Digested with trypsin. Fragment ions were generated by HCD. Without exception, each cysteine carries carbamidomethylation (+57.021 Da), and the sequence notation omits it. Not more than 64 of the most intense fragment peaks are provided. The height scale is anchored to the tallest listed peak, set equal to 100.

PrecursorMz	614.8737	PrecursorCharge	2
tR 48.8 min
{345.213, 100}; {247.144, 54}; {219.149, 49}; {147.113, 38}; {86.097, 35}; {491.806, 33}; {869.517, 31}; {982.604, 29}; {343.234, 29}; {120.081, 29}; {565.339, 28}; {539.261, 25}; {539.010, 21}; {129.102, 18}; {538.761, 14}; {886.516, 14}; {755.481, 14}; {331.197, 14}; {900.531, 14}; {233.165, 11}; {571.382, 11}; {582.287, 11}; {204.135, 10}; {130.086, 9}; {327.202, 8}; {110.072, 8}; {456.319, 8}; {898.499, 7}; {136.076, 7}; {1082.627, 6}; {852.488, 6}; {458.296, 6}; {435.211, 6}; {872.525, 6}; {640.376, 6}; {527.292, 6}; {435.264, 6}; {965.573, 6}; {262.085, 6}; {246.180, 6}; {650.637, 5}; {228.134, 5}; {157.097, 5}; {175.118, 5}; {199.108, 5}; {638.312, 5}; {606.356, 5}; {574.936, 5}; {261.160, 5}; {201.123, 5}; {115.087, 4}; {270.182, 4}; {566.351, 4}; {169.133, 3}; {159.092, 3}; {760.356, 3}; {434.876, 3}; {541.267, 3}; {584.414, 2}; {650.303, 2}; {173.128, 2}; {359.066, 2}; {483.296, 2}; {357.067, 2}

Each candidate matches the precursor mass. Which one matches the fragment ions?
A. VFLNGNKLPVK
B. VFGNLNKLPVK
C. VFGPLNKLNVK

A. Matches (b and y ions) = 14 for A, 11 for B and 9 for C.

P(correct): 99%
Fragment ions: y1 147.113; y2 246.180; y3 343.234; y4 456.319; y5 584.414; y7 755.481; y8 869.517; y8++ 435.264; y9 982.604; y9++ 491.806; y10++ 565.339; b2 247.144; b8 886.516; b10 1082.627; y1-H2O 129.102; y1-NH3 130.086; y8-NH3 852.488; y9-NH3++ 483.296; a2 219.149; precursor-NH3++ 606.356; int. LN 228.134; int. FL-CO 233.165; int. FL 261.160; Imm-L/I 86.097; Imm-F 120.081